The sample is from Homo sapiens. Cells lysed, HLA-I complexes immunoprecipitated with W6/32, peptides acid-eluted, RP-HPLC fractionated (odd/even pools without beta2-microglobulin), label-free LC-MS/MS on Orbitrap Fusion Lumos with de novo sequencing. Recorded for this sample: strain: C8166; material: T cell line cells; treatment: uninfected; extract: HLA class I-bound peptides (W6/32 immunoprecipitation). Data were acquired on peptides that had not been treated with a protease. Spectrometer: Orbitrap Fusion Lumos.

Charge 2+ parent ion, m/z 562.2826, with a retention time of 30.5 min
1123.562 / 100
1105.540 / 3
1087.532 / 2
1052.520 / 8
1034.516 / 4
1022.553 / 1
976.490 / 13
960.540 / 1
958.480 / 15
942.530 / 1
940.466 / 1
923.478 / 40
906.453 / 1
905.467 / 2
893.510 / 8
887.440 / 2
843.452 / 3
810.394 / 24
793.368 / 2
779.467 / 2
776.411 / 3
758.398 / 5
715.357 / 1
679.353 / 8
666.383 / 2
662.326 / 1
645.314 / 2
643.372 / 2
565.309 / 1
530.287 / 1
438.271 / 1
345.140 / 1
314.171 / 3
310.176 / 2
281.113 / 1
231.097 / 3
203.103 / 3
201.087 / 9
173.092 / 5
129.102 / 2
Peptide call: AEIMNRKDF (confidence 99%)
Modified residues: none | Molecular formula: C48H78N14O15S | Precursor error: +1.3 ppm | Bond coverage: 8 of 8 | From protein: Rho-associated protein kinase 1 (ROCK1, Q13464) | Location: 1007-1015 | Precursor neutral mass: 1122.551 Da | Residues whose order the peaks leave open: none
Explained peaks: a2+ (173.092) | b2+ (201.087) | y2+ (281.113) | b3+ (314.171) | int. MNRK (530.287) | y4+ (565.309) | y5-NH3+ (662.326) | y5+ (679.353) | b6+ (715.357) | y6-NH3+ (793.368) | y6+ (810.394) | b7+ (843.452) | y7-H2O+ (905.467) | y7-NH3+ (906.453) | y7+ (923.478) | b8-H2O+ (940.466) | b8+ (958.480) | y8-H2O+ (1034.516) | y8+ (1052.520) | precursor+ (1123.562)
Probably co-isolated: TENIDIKKY, charge 2, m/z 562.30; its peaks: b2+ (231.097) | y2+ (310.176) | b3+ (345.140) | y3+ (438.271) | y5+ (666.383) | y6+ (779.467) | y7+ (893.510) | b8+ (942.530) | y8+ (1022.553)